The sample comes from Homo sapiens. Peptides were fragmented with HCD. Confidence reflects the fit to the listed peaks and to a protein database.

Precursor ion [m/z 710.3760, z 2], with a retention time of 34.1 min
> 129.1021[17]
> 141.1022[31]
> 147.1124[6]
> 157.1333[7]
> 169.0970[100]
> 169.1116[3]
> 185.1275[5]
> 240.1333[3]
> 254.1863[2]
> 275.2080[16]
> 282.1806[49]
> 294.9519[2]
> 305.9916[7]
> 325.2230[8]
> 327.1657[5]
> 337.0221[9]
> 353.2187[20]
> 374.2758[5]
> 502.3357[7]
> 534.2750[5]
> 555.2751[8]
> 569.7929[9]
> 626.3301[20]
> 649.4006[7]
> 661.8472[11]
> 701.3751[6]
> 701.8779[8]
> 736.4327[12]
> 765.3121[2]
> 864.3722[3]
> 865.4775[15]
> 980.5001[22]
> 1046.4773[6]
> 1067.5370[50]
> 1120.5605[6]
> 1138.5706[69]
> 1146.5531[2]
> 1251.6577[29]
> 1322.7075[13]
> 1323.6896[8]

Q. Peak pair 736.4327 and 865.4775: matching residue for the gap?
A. Peak-to-peak difference 129.0448; matches glutamate (E), residue mass 129.0426.

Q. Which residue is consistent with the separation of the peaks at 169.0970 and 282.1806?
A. They sit 113.0836 apart, and that matches leucine or isoleucine (L/I) (residue mass 113.0841).

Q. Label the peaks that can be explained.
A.
y1 +K: 147.1124
y2 +K: 275.2080
y3 +V: 374.2758
y5 +GA: 502.3357
y6 +F: 649.4006
y7 +S: 736.4327
y8 +E: 865.4775
y9 +D: 980.5001
y10 +S: 1067.5370
y10++: 534.2750
y11 +A: 1138.5706
y11++: 569.7929
y12 +I: 1251.6577
y12++: 626.3301
y13 +A: 1322.7075
y13++: 661.8472
b2 +PA: 169.0970
b3 +I: 282.1806
b4 +A: 353.2187
b6 +SD: 555.2751
b11: 1046.4773
y1-H2O: 129.1021
y11-H2O: 1120.5605
a2: 141.1022
a3: 254.1863
a4: 325.2230
parent-H2O++: 701.3751
int(AI-CO): 157.1333
int(AI): 185.1275
parent-H2O++ M+1: 701.8779

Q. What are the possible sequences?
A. PAIASDESFGAVKK (99%)